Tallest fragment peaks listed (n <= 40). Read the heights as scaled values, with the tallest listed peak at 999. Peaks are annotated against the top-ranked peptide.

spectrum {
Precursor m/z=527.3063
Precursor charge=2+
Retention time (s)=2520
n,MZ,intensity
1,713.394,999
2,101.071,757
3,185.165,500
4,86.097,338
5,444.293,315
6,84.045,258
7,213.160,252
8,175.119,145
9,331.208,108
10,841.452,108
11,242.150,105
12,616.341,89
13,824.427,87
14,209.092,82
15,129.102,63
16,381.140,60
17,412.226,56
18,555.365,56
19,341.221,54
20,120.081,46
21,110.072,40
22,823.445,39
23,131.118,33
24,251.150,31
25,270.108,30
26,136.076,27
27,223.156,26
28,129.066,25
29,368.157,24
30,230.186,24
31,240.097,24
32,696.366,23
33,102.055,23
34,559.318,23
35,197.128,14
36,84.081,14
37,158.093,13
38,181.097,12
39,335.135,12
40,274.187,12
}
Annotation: 713.394 -> y7 | 101.071 -> imm. Q | 185.165 -> a2 | 86.097 -> imm. L/I | 444.293 -> y4 | 84.045 -> imm. Q-NH3 | 213.160 -> b2 | 175.119 -> y1 | 331.208 -> y3 | 841.452 -> y8 | 242.150 -> internal LQ | 616.341 -> y6 | 824.427 -> y8-NH3 | 412.226 -> y8-H2O^2 | 341.221 -> b3 | 823.445 -> y8-H2O | 270.108 -> internal PGD | 696.366 -> y7-NH3 | 559.318 -> y5 | 158.093 -> y1-NH3 | 274.187 -> y2
Candidate: VLQPGDLGVR
P(correct): 99%
Mods: none | Calculated mass: 1052.5978 Da | Matched intensity: 87% | Backbone bonds with an ion: 8 of 9 | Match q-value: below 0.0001

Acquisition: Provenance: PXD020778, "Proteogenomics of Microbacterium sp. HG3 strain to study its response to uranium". The sample was obtained from Microbacterium sp. Experimental condition: strain: HG3. Digestion enzyme: trypsin. Data were collected on Q Exactive HF.